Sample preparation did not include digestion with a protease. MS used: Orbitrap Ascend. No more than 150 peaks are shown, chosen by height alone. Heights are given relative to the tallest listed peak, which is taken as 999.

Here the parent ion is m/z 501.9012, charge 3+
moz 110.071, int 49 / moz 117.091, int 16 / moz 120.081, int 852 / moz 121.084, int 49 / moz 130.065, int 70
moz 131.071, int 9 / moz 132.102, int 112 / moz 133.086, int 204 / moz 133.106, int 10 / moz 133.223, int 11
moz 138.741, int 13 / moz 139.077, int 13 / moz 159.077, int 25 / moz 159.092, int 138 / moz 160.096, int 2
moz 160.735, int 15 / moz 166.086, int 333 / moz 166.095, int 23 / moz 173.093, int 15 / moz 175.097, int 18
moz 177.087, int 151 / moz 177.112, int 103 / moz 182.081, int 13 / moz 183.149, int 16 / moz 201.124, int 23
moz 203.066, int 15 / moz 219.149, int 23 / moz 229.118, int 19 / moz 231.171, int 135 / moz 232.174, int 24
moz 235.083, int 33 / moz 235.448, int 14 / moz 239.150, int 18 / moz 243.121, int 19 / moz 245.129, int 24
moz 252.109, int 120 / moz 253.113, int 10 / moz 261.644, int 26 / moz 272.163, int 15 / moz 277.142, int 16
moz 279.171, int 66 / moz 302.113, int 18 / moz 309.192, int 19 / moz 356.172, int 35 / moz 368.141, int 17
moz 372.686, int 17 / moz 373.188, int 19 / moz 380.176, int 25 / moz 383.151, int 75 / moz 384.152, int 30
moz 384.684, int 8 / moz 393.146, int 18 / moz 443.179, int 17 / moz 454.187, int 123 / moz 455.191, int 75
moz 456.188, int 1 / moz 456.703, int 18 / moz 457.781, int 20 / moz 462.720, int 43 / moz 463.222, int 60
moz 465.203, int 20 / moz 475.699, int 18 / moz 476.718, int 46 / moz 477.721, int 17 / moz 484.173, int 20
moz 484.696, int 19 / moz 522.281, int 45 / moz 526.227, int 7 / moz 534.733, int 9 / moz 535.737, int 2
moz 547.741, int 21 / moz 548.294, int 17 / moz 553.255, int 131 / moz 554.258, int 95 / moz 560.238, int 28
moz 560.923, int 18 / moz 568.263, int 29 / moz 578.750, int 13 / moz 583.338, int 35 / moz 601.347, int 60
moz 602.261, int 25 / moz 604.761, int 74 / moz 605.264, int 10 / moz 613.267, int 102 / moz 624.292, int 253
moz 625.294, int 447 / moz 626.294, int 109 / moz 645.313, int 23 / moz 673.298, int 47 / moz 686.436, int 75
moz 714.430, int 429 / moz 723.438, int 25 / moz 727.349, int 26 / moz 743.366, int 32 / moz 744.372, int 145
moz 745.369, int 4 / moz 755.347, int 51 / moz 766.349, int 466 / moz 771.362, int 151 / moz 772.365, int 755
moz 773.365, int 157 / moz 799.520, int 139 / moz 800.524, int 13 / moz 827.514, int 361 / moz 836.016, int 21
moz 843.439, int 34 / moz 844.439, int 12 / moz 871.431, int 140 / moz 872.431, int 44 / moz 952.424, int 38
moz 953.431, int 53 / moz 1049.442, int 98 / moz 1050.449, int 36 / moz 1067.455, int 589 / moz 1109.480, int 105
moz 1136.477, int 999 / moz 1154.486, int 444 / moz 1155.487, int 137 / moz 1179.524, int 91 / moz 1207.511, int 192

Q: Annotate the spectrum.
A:
1136.477 b9-H2O
120.081 imm F
1067.455 b8
766.349 b6
1154.486 b9
166.086 y1
1207.511 b10-H2O
159.092 imm W
1155.487 b9 M+1
613.267 b10²⁺
1049.442 b8-H2O
279.171 y2
110.071 imm H
121.084 imm F M+1
476.718 b7²⁺
522.281 b4
952.424 b7
1050.449 b8-H2O M+1
261.644 b4²⁺
159.077 SA internal
201.124 LD-CO internal
229.118 LD internal
302.113 DW internal
277.142 b2-NH3
203.066 DS internal
272.163 SAL internal
139.077 b2-NH3²⁺
160.096 imm W M+1

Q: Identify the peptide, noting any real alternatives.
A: HRLDEDWDSALF
Probability: 0.99
Lower-ranked matches: none
Looks chimeric with: NHMAVAFVL (2+, m/z 501.27): y1 132.102, y2 231.171, b2 252.109, b3 383.151, b4 454.187, b5 553.255, b6 624.292, b7 771.362